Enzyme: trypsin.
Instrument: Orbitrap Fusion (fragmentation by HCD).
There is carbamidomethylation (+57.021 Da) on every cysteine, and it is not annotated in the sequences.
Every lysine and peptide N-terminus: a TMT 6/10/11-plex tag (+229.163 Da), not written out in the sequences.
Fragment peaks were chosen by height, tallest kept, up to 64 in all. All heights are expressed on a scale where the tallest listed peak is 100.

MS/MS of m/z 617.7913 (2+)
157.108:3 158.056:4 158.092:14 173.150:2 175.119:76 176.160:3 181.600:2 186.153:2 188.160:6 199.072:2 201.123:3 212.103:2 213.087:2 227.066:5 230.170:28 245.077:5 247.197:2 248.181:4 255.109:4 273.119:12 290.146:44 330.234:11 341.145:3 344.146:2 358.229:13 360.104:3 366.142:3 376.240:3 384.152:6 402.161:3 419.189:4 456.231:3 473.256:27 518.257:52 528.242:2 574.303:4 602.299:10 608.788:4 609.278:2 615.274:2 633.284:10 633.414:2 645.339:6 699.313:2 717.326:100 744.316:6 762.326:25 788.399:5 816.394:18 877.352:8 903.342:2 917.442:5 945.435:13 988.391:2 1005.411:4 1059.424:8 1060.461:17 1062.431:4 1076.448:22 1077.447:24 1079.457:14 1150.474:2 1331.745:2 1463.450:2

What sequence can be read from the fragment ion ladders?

Precursor at m/z 617.7913 and 2+, hence neutral mass 1233.568 Da.

y series | from C-terminus | start H2O + H+ (19.018):
y1 175.119: +156.101 = R
y2 290.146: +115.027 = D
y3 419.189: +129.043 = E
y4 518.257: +99.068 = V
y5 633.284: +115.027 = D
y6 762.326: +129.042 = E
y7 877.352: +115.026 = D
End of the y ladder to MH+: 357.22 = Q with the terminal +229.16

Start at 1.007 (a proton) and follow the b series from the N-terminus:
b1 358.229: +357.222 = Q with the terminal +229.16
b2 473.256: +115.027 = D
b3 602.299: +129.043 = E
b4 717.326: +115.027 = D
b5 816.394: +99.068 = V
b6 945.435: +129.041 = E
b7 1060.461: +115.026 = D
The last b ion falls 156.10 short of MH+ minus water, which corresponds to R

The matching peptide is QDEDVEDR; 1233.568 Da is its calculated mass.

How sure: very high, 99%
Assignments: 717.326 b4 | 175.119 y1 | 518.257 y4 | 290.146 y2 | 230.170 intact tag | 473.256 b2 | 762.326 y6 | 816.394 b5 | 1060.461 b7 | 158.092 y1-NH3 | 358.229 b1 | 945.435 b6 | 273.119 y2-NH3 | 330.234 a1 | 633.284 y5 | 602.299 b3 | 877.352 y7 | 744.316 y6-H2O | 245.077 internal DE | 917.442 a6 | 788.399 a5 | 227.066 internal DE-H2O | 574.303 a3 | 608.788 precursor-H2O++ | 419.189 y3 | 360.104 internal DED | 402.161 y3-NH3 | 456.231 b2-NH3 | 157.108 y1-H2O | 609.278 precursor-NH3++ | 344.146 internal EDV | 615.274 y5-H2O | 699.313 b4-H2O